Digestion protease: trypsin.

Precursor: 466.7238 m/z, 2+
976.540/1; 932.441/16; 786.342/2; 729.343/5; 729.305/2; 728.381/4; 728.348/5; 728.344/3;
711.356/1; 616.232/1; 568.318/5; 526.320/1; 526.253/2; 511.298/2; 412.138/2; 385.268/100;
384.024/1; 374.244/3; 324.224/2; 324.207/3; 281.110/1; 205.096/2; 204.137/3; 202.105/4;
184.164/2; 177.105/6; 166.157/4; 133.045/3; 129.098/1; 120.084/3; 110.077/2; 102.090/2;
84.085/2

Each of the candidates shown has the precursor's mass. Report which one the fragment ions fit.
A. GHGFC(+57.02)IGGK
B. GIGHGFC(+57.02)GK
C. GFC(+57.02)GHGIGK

C fits best. b and y ions matched: 4 for A, 3 for B and 9 for C.

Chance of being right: 0.99
Ion assignments:
- 120.08: immonium F
- 133.05: immonium C(cam)
- 177.11: a2
- 204.14: y2
- 205.10: b2
- 374.24: y4
- 511.30: y5
- 568.32: y6
- 616.23: b6
- 728.35: y7
- 729.31: b7
- 786.34: b8
- 932.44: prec